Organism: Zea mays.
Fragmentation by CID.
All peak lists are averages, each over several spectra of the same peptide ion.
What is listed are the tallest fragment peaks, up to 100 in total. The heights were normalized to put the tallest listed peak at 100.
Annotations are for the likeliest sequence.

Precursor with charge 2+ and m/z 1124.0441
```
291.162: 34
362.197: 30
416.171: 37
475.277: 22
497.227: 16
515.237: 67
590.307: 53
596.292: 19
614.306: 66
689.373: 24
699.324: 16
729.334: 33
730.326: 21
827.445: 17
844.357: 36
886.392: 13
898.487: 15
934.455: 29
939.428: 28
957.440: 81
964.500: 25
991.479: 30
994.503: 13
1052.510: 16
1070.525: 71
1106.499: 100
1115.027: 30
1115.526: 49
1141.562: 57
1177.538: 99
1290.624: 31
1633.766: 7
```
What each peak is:
1106.499: y11
1177.538: y12
957.440: b9
1070.525: b10
515.237: b5
614.306: b6
1141.562: b11
590.307: y6
1115.526: precursor-NH3^2
416.171: b4
844.357: b8
291.162: y3
729.334: b7
1290.624: y13
362.197: y4
1115.027: precursor-H2O^2
991.479: y10
934.455: y9
939.428: b9-H2O
689.373: y7
475.277: y5
730.326: b7+i
596.292: b6-H2O
497.227: b5-H2O
1052.510: b10-H2O
1633.766: y16
Sequence: ASEQVVDDLLAN[+0.9840]GNMVDLAGSK (0.98)
PTMs: deamidation on N12
Monoisotopic mass: 2246.0736 Da
Cleavages seen: 15 of 21
Order not shown by the fragments: A1-Q4, N14-M15, G20-K22